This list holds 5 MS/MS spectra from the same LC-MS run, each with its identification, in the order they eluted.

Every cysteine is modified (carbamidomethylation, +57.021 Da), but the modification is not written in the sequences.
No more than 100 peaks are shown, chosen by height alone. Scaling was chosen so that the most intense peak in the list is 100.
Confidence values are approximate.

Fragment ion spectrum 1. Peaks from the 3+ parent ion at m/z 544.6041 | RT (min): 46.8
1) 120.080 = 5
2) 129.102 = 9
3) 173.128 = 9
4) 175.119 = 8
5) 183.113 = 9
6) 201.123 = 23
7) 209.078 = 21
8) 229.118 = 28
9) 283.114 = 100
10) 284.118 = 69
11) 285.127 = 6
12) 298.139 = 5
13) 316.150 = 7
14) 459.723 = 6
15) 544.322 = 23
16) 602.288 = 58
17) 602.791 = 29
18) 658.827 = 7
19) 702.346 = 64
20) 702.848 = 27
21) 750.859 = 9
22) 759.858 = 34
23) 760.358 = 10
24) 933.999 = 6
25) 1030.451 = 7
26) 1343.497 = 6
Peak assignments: 175.119: y1, 459.723: y7^2, 602.288: y10^2, 658.827: y11^2, 702.346: y12^2, 759.858: y13^2, 229.118: b2, 316.150: b3, 1030.451: y8-NH3, 750.859: y13-H2O^2, 298.139: b3-H2O, 201.123: a2, 602.791: y10^2 M+1, 702.848: y12^2 M+1, 760.358: y13^2 M+1
Suggested sequence: LDSIGVENTEENRR (highly likely, 90%)
PTMs: none
Precursor error: -0.4 ppm
Cleavages seen: 6 of 13

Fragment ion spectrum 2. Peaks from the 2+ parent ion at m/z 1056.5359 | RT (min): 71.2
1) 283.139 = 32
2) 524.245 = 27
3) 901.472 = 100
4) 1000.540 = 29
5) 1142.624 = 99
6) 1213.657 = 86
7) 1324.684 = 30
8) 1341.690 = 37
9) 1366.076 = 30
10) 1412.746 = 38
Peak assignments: 901.472: y9, 1000.540: y10, 1142.624: y12, 1213.657: y13, 1341.690: y14, 1412.746: y15, 1324.684: y14-NH3, 283.139: b4-H2O
Suggested sequence: AASAAAEQAQAAAVGAQQAAVEK (highly likely, 90%)
PTMs: none
Precursor error: -1.6 ppm
Cleavages seen: 6 of 22

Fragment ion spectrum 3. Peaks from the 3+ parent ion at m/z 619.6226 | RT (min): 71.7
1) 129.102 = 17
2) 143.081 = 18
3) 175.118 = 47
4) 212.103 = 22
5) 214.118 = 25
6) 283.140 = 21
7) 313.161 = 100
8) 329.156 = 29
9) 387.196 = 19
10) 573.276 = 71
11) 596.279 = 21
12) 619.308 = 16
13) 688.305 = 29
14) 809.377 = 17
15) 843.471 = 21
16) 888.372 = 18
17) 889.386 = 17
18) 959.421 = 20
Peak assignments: 175.118: y1, 387.196: y3, 573.276: y4, 688.305: y5, 888.372: y7, 959.421: y8, 143.081: b2, 214.118: b3, 596.279: b9-H2O, 809.377: b12-H2O
Suggested sequence: AAAAGTGGGAAAAAAEDWPDR (highly likely, 90%)
PTMs: none
Precursor error: +0.6 ppm
Cleavages seen: 8 of 20

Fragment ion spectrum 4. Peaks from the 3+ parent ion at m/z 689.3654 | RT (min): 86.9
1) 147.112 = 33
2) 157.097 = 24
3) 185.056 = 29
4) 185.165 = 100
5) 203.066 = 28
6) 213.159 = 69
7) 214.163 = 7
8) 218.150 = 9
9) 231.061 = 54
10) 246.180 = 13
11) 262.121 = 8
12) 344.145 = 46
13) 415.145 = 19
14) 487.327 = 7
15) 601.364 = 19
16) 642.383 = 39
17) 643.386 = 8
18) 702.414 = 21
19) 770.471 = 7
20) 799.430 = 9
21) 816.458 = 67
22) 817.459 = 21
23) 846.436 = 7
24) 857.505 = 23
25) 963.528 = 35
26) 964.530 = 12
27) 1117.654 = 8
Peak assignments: 147.112: y1, 218.150: y2, 642.383: y6, 770.471: y7, 857.505: y8, 1117.654: y10, 213.159: b2, 185.165: a2, 185.056: internal SD-H2O, 203.066: internal SD, 214.163: b2 M+1, 643.386: y6 M+1
Suggested sequence: VLVSDM(+15.99)SSNFISKPIDVAK (highly likely, 90%)
PTMs: oxidation on M6
Precursor error: -1.1 ppm
Cleavages seen: 7 of 18

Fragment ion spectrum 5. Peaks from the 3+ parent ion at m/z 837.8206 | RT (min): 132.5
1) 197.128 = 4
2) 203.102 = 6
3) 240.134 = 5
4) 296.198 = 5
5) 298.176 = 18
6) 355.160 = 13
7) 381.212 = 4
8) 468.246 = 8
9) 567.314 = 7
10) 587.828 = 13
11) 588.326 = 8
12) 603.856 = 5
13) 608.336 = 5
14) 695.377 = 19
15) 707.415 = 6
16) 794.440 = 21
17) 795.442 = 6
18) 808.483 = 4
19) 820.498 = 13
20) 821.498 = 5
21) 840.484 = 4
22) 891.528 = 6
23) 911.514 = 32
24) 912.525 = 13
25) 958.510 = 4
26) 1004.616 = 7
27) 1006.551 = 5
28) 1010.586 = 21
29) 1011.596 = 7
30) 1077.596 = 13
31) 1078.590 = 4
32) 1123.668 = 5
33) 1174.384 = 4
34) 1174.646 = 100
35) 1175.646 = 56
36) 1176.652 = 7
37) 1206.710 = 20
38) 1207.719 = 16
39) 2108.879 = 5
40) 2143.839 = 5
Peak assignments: 381.212: y3, 608.336: y5, 707.415: y6, 820.498: y7, 1006.551: y9, 1077.596: y10, 1174.646: y11, 587.828: y11^2, 203.102: b2, 840.484: b8, 911.514: b9, 1010.586: b10, 1123.668: b11, 298.176: b3-H2O, 1206.710: b12-H2O, 603.856: b12-H2O^2, 197.128: internal PV, 240.134: internal PAA, 355.160: internal PAAD, 468.246: internal PAADL, 567.314: internal PAADLV, 588.326: y11^2 M+1, 821.498: y7 M+1, 912.525: b9 M+1, 1011.596: b10 M+1, 1078.590: y10 M+1, 1175.646: y11 M+1, 1176.652: y11 M+2, 1207.719: b12-H2O M+1
Suggested sequence: TTLAEKPVAVLTIPAADLVQVYAK (almost certain, 99%)
PTMs: none
Precursor error: +1.6 ppm
Cleavages seen: 12 of 23

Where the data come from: Source organism: Chlamydomonas reinhardtii. Sample conditions: material: soluble secretome of mating gametes; extract: SDS-PAGE gel slice, tryptic digest. The proteins underwent trypsin digestion. The instrument was Orbitrap Fusion.